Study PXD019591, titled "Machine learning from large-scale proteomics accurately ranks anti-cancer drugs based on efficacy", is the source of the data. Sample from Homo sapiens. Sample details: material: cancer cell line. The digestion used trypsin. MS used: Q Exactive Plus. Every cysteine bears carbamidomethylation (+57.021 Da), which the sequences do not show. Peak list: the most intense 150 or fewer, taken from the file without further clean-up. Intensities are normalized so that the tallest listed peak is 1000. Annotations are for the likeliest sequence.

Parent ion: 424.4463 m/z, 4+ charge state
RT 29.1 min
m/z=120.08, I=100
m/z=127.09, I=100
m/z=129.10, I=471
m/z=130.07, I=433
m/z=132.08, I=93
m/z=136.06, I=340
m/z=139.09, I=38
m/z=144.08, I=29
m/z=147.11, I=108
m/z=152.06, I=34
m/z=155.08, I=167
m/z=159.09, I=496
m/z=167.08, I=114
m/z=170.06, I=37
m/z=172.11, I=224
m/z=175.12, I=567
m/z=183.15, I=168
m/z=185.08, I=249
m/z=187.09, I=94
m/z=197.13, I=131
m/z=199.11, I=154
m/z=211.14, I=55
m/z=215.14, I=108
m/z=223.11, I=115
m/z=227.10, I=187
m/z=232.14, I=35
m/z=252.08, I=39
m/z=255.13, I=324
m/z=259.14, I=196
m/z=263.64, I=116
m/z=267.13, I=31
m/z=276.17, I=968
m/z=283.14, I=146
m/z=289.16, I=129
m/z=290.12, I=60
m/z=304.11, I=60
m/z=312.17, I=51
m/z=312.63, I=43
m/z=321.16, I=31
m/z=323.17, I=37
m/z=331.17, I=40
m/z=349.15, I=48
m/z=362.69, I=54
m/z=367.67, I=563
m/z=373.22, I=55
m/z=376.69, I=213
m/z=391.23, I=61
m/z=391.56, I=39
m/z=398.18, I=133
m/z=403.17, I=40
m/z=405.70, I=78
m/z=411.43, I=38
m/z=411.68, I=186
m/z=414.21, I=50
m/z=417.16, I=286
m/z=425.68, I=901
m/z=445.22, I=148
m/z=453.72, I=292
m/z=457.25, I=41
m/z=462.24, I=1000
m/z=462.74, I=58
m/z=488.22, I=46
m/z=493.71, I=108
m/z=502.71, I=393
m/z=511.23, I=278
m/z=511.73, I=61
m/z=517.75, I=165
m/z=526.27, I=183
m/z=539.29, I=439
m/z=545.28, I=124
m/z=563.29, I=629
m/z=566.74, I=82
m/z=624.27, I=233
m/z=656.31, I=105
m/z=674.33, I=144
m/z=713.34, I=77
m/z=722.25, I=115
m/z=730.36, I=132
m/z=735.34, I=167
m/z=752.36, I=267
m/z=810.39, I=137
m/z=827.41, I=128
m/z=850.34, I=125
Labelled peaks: 127.09 internal-PG-CO, 155.08 internal-PG, 159.09 imm W, 175.12 y1+, 199.11 internal-PE-CO, 223.11 y3-NH3++, 227.10 internal-PE, 259.14 y2-NH3+, 263.64 b5-H3PO4++, 276.17 y2+, 283.14 b3-H2O+, 304.11 b5-NH3++, 312.17 b6-H3PO4++, 312.63 b5++, 376.69 b7-H3PO4++, 414.21 y7-H2O++, 417.16 b7-NH3++, 445.22 y3-NH3+, 453.72 b9-H3PO4++, 457.25 b4+, 462.24 y3+, 493.71 b9-H2O++, 502.71 b9++, 517.75 b10-H3PO4++, 526.27 b5-H3PO4+, 545.28 y4-H2O+, 563.29 y4+, 566.74 b10++, 674.33 y5-NH3+, 730.36 y6-H2O+, 752.36 b7-H3PO4+, 827.41 y7-H2O+, 850.34 b7+
First choice: KGDRS[Phospho]PEPGQTWTR, probability 99%
Modifications: phosphorylation on S5
Formula: C68H108N23O26P
Theoretical neutral mass: 1693.7573 Da
Explained intensity: 51%
Backbone bonds with an ion: 8 of 13
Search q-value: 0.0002
Protein: Neuroblast differentiation-associated protein AHNAK (AHNAK, Q09666)
Taxon: Homo sapiens
Measured neutral mass: 1693.756 Da
Order taken from the database: K1-R4, P6-E7, P8-G9